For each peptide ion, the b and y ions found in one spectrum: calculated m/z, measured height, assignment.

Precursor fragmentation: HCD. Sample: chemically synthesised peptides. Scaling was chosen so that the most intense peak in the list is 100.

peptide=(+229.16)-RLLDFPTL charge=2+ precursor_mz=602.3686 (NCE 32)
* (132.102,2%) y1+
* (233.150,5%) y2+
* (330.202,25%) y3+
* (364.237,100%) b4++
* (386.271,2%) b1+
* (437.771,22%) b5++
* (477.271,13%) y4+
* (486.297,30%) b6++
* (536.821,25%) b7++
* (612.439,1%) b3+
* (727.466,17%) b4+
* (874.535,7%) b5+
* (1072.635,1%) b7+

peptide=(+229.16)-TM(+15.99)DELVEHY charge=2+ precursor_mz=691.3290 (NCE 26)
* (319.140,61%) y2+
* (331.218,1%) b1+
* (448.183,20%) y3+
* (547.251,5%) y4+
* (593.280,12%) b3+
* (600.792,66%) b8++
* (660.335,5%) y5+
* (722.323,13%) b4+
* (789.378,9%) y6+
* (835.407,30%) b5+
* (934.475,39%) b6+
* (1063.518,100%) b7+

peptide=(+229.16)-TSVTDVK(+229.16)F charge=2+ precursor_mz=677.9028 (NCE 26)
* (331.218,20%) b1+
* (418.250,13%) b2+
* (517.318,18%) b3+
* (523.344,21%) y2+
* (595.363,58%) b7++
* (618.366,12%) b4+
* (622.413,100%) y3+
* (733.393,99%) b5+
* (737.440,12%) y4+
* (832.461,15%) b6+
* (838.487,31%) y5+
* (937.556,11%) y6+
* (1024.588,32%) y7+

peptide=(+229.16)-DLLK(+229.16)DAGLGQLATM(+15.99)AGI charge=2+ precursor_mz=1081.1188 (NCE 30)
* (345.197,25%) b1+
* (407.196,17%) y4+
* (508.244,21%) y5+
* (571.365,10%) b3+
* (579.281,7%) y6+
* (642.900,5%) b8++
* (671.411,12%) b9++
* (692.365,8%) y7+
* (735.440,43%) b10++
* (791.982,87%) b11++
* (827.501,100%) b12++
* (878.024,96%) b13++
* (928.623,11%) b4+
* (951.542,82%) b14++
* (987.061,94%) b15++
* (1015.571,66%) b16++
* (1043.650,51%) b5+
* (1047.550,5%) y11+
* (1114.687,13%) b6+
* (1118.587,11%) y12+
* (1171.709,7%) b7+
* (1284.793,20%) b8+
* (1341.814,6%) b9+
* (1469.873,18%) b10+
* (1582.957,16%) b11+
* (1653.994,21%) b12+

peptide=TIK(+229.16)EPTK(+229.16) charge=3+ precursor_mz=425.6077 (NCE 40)
* (215.139,13%) b2+
* (286.702,3%) b3++
* (287.692,8%) y3++
* (376.276,79%) y1+
* (477.323,88%) y2+
* (530.842,33%) y5++
* (572.397,28%) b3+
* (574.376,100%) y3+
* (701.440,6%) b4+
* (703.419,8%) y4+

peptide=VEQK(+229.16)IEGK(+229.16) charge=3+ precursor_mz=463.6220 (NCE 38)
* (229.118,35%) b2+
* (357.721,12%) b4++
* (376.276,23%) y1+
* (433.297,100%) y2+
* (516.845,54%) y5++
* (562.340,97%) y3+
* (580.874,62%) y6++
* (645.395,21%) y7++
* (675.424,33%) y4+

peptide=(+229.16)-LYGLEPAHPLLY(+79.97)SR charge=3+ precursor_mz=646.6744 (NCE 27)
* (175.119,2%) y1+
* (262.151,1%) y2+
* (343.254,3%) b1+
* (414.704,30%) y6++
* (483.234,21%) y7++
* (505.181,4%) y3+
* (555.811,71%) b8++
* (563.339,2%) b3+
* (567.279,36%) y9++
* (604.337,3%) b9++
* (618.265,8%) y4+
* (660.879,5%) b10++
* (676.423,8%) b4+
* (716.853,1%) y12++
* (717.421,3%) b11++
* (731.349,7%) y5+
* (798.385,2%) y13++
* (805.466,38%) b5+
* (828.402,100%) y6+
* (838.936,1%) b12++
* (902.518,2%) b6+
* (965.460,4%) y7+
* (973.556,39%) b7+
* (1036.498,1%) y8+
* (1110.615,7%) b8+
* (1133.550,3%) y9+